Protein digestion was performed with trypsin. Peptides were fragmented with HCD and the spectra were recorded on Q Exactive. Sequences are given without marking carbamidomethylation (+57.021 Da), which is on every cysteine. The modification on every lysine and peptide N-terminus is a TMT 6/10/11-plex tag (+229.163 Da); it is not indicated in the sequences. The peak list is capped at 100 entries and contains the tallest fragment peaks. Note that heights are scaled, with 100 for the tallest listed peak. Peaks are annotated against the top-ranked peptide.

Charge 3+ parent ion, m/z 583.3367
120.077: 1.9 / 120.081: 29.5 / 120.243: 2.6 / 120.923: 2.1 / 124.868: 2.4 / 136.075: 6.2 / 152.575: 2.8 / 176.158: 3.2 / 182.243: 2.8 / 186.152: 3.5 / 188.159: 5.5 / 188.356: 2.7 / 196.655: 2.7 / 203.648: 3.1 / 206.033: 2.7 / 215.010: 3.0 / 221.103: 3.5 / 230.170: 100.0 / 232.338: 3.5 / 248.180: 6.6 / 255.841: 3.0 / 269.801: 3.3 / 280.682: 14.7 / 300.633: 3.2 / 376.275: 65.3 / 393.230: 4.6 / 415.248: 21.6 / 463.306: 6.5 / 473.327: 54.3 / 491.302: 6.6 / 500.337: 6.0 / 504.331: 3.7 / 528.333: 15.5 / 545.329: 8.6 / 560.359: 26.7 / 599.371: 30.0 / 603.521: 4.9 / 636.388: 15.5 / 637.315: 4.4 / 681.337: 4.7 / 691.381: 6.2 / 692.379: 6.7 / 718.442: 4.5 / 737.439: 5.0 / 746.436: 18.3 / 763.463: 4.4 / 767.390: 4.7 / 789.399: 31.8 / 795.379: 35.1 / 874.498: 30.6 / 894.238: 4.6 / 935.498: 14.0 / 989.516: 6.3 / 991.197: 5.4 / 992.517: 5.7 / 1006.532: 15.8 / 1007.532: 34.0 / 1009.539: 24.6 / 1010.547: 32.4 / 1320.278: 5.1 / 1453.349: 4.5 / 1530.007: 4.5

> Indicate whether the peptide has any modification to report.
The answer is no.

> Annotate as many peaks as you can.
- 230.170: cleaved tag
- 376.275: y1
- 473.327: y2
- 874.498: b6
- 599.371: b4
- 120.081: imm F
- 415.248: b2
- 746.436: b5
- 528.333: b3
- 636.388: y3
- 136.075: imm Y
- 500.337: a3
- 737.439: y4
- 718.442: a5

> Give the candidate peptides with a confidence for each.
GQLAFQHTYPK
Assignment confidence: 99%

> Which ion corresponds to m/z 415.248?
At m/z 415.248: b2, corresponding to the first 2 residues (GQ), charge 1+.